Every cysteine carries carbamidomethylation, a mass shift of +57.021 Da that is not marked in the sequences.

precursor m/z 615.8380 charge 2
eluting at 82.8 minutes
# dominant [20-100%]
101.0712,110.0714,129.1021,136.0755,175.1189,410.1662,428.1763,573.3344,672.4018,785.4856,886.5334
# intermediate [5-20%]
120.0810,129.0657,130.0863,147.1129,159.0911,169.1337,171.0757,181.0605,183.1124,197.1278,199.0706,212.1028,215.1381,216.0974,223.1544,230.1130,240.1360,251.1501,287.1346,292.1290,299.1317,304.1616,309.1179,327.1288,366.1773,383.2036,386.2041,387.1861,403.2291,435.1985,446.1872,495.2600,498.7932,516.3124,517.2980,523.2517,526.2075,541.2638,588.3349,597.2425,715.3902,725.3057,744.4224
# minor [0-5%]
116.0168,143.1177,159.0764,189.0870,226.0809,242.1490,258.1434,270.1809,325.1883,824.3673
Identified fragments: 175.1189 (y1 +R), 304.1616 (y2 +E), 403.2291 (y3 +V), 516.3124 (y4 +I), 573.3344 (y5 +G), 672.4018 (y6 +V), 785.4856 (y7 +L), 886.5334 (y8 +T), 446.1872 (b4), 287.1346 (y2-NH3), 386.2041 (y3-NH3), 498.7932 (y9-H2O++), 199.0706 (b2-H2O), 327.1288 (b3-H2O), 428.1763 (b4-H2O), 541.2638 (b5-H2O), 189.0870 (a2), 197.1278 (TL-H2O internal), 212.1028 (QT-H2O internal), 215.1381 (TL internal), 216.0974 (SQ internal), 230.1130 (QT internal), 270.1809 (LVG internal), 101.0712 (imm. Q)
Candidates:
- ESQTLVGIVER 99%
Formula: C52H91N15O19 | Calculated mass: 1229.6616 Da | Intensity explained: 55% | Cleavages seen: 8 of 10 | Protein match: Chloride channel protein ClC-Ka (Clcnka, Q9WUB7) | Residues: 586-596 | Organism: Mus musculus
Looks chimeric with: HIDCAQVYQNEKEVGVALQEK (4+, m/z 615.31): 147.1129 (y1), 251.1501 (b2), 366.1773 (b3), 517.2980 (y4), 526.2075 (b4), 588.3349 (y5), 597.2425 (b5), 725.3057 (b6), 744.4224 (y7), 824.3673 (b7)

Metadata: Material from Mus musculus was analysed. Peptides were generated by digestion with trypsin.